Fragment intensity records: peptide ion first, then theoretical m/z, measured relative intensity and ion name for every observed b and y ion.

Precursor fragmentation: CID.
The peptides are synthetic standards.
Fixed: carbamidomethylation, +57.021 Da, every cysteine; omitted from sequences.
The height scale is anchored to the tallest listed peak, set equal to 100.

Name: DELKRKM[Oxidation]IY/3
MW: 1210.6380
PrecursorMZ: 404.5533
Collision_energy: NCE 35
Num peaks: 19
182.081 14 y1
245.077 10 b2
285.651 1 y4++
295.165 2 y2
321.682 1 b5++
358.161 1 b3
363.702 5 y5++
385.730 4 b6++
427.749 12 y6++
442.201 1 y3
459.247 3 b7++
484.292 100 y7++
486.256 1 b4
515.789 24 b8++
548.813 5 y8++
570.296 1 y4
642.357 1 b5
726.397 1 y5
770.452 1 b6

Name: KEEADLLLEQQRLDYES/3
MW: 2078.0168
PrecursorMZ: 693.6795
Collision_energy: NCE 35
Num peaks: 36
235.092 3 y2
258.145 1 b2
387.187 1 b3
398.156 6 y3
400.213 1 b7++
456.755 2 b8++
458.225 1 b4
513.183 5 y4
519.746 3 y8++
521.277 7 b9++
573.251 2 b5
584.267 3 y9++
585.306 6 b10++
626.267 6 y5
640.810 9 y10++
649.335 12 b11++
686.336 2 b6
727.386 25 b12++
753.894 1 y12++
782.368 5 y6
783.928 42 b13++
799.420 6 b7
811.407 1 y13++
841.441 100 b14++
910.427 2 y7
911.447 2 y15++
912.504 5 b8
922.973 90 b15++
975.968 3 y16++
987.494 55 b16++
1038.485 1 y8
1041.546 2 b9
1167.528 1 y9
1169.605 1 b10
1280.612 1 y10
1297.663 1 b11

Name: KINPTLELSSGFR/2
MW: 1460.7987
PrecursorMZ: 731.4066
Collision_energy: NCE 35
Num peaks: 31
242.186 2 b2
322.187 2 y2
334.211 1 b6++
356.229 7 b3
379.209 3 y3
398.203 1 y7++
453.282 1 b4
455.274 1 b8++
466.241 7 y4
505.269 1 y9++
542.306 1 b10++
553.273 27 y5
553.796 27 y10++
554.330 11 b5
610.817 9 y11++
644.351 1 b12++
666.357 26 y6
667.359 14 y12++
667.414 14 b6
795.400 33 y7
796.456 15 b7
908.484 19 y8
909.540 11 b8
996.572 2 b9
1009.531 10 y9
1083.604 1 b10
1106.584 100 y10
1140.626 2 b11
1220.627 60 y11
1287.694 3 b12
1333.711 21 y12

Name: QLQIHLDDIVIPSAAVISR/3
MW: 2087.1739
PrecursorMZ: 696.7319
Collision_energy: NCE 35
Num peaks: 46
237.655 1 y4++
242.150 1 b2
262.151 2 y2
273.174 1 y5++
352.208 1 y7++
367.221 1 b6++
370.208 1 b3
375.235 3 y3
400.735 37 y8++
424.735 1 b7++
457.277 10 y9++
474.303 6 y4
482.248 2 b8++
483.293 1 b4
506.811 1 y10++
538.790 15 b9++
545.341 8 y5
563.353 1 y11++
588.325 61 b10++
616.378 4 y6
620.352 1 b5
620.867 1 y12++
644.867 80 b11++
678.380 23 y13++
703.410 6 y7
733.436 1 b6
734.922 2 y14++
736.909 2 b13++
772.428 5 b14++
800.462 100 y8
803.452 1 y15++
807.946 7 b15++
848.462 2 b7
857.480 7 b16++
913.547 19 y9
914.022 19 b17++
924.023 3 y17++
957.538 5 b18++
963.489 2 b8
980.565 1 y18++
1012.615 3 y10
1076.573 4 b9
1125.699 1 y11
1175.642 15 b10
1240.726 1 y12
1288.726 13 b11

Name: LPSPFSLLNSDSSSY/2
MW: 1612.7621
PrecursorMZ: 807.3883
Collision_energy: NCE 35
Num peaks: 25
269.113 6 y2
298.176 5 b3
356.145 2 y3
395.229 1 b4
443.177 4 y4
542.297 18 b5
558.204 4 y5
629.329 19 b6
645.236 11 y6
742.413 72 b7
759.279 32 y7
855.497 84 b8
872.363 32 y8
969.540 36 b9
985.447 6 y9
1056.572 15 b10
1072.479 9 y10
1171.599 100 b11
1219.548 2 y11
1258.631 66 b12
1316.600 6 y12
1345.663 9 b13
1403.633 1 y13
1432.695 9 b14
1500.685 1 y14

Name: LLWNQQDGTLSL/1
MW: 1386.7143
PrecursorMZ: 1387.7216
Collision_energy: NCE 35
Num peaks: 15
413.255 1 b3
527.298 2 b4
605.314 1 y6
655.356 16 b5
733.373 22 y7
783.415 22 b6
861.431 18 y8
898.442 50 b7
955.463 9 b8
975.474 20 y9
1056.511 53 b9
1161.553 50 y10
1169.595 100 b10
1256.627 76 b11
1274.638 5 y11

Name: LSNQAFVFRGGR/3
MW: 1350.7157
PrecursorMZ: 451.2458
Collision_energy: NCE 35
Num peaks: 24
175.119 1 y1
201.123 14 b2
223.135 1 y4++
232.140 1 y2
289.162 1 y3
296.669 4 y5++
315.166 1 b3
346.204 11 y6++
419.738 14 y7++
443.225 4 b4
445.263 10 y4
455.256 5 y8++
514.262 2 b5
519.286 16 y9++
532.288 1 b9++
560.799 1 b10++
576.307 84 y10++
589.309 1 b11++
592.331 1 y5
619.823 100 y11++
661.330 1 b6
691.400 1 y6
760.399 1 b7
907.467 1 b8

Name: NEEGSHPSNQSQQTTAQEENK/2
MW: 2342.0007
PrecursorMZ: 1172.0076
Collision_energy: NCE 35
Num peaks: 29
519.241 9 y4
654.248 15 b6
718.337 12 y6
819.384 6 y7
838.333 4 b8
845.387 15 y15++
912.891 5 b17++
913.917 9 y16++
920.432 11 y8
952.375 4 b9
957.433 14 y17++
977.412 10 b18++
985.944 8 y18++
1041.933 44 b19++
1048.491 8 y9
1050.465 5 y19++
1080.434 31 b10
1263.581 28 y11
1295.525 15 b12
1391.640 24 y12
1423.583 20 b13
1505.683 8 y13
1524.631 12 b14
1592.715 8 y14
1625.679 5 b15
1689.767 100 y15
1696.716 20 b16
1826.826 9 y16
1953.817 10 b18

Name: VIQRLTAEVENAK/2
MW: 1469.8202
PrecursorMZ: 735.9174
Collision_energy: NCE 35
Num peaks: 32
213.160 4 b2
218.150 5 y2
332.193 26 y3
341.218 7 b3
345.177 3 y6++
356.229 3 b6++
431.219 3 y8++
456.269 5 b8++
461.235 21 y4
497.319 18 b4
505.803 7 b9++
560.304 40 y5
565.812 6 y10++
570.325 6 b10++
610.404 10 b5
627.346 7 b11++
629.841 10 y11++
662.865 34 b12++
686.383 6 y12++
689.346 16 y6
711.451 24 b6
760.384 14 y7
782.488 23 b7
861.431 26 y8
911.531 100 b8
974.515 11 y9
1010.599 59 b9
1130.616 3 y10
1139.642 78 b10
1253.685 29 b11
1258.675 3 y11
1324.722 36 b12

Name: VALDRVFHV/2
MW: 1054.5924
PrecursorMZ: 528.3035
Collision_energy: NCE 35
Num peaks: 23
171.113 3 b2
251.145 1 y4++
255.145 11 y2
278.166 1 b5++
284.197 1 b3
327.700 1 b6++
329.195 2 y5++
386.709 1 y6++
399.224 3 b4
401.235 1 b7++
402.214 4 y3
443.251 15 y7++
469.764 100 b8++
478.769 68 y8++
501.282 4 y4
555.325 3 b5
654.393 7 b6
657.383 9 y5
772.410 5 y6
801.462 32 b7
885.494 8 y7
938.521 3 b8
956.531 2 y8

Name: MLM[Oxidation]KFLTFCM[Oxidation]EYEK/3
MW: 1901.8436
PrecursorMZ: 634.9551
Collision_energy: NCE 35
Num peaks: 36
245.132 8 b2
276.155 3 y2
334.169 3 b5++
358.152 1 y5++
390.711 7 b6++
392.167 3 b3
438.167 7 y6++
439.219 5 y3
441.235 5 b7++
511.702 24 y7++
514.769 7 b8++
520.262 6 b4
562.225 18 y8++
568.261 7 y4
594.784 5 b9++
618.767 15 y9++
667.331 4 b5
668.302 3 b10++
692.302 3 y10++
715.297 12 y5
732.823 4 b11++
756.349 17 y11++
780.415 10 b6
814.355 5 b12++
829.867 100 y12++
875.327 27 y6
878.876 6 b13++
881.462 11 b7
886.409 38 y13++
1022.396 15 y7
1028.531 4 b8
1123.443 9 y8
1188.561 1 b9
1236.527 1 y9
1383.596 1 y10
1511.691 1 y11

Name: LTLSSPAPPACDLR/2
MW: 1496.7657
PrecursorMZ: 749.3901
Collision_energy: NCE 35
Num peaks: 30
215.139 1 b2
288.203 4 y2
328.223 1 b3
403.230 1 y3
415.255 6 b4
450.224 1 y8++
498.750 6 y9++
502.287 8 b5
542.266 6 y10++
563.261 3 y4
585.782 1 y11++
599.340 1 b6
634.298 12 y5
642.324 10 y12++
670.377 13 b7
692.848 2 y13++
731.350 25 y6
767.430 1 b8
828.403 58 y7
864.483 1 b9
899.440 4 y8
935.520 2 b10
996.493 100 y9
1083.525 16 y10
1095.550 1 b11
1170.557 8 y11
1210.577 4 b12
1283.641 1 y12
1323.661 1 b13
1384.689 1 y13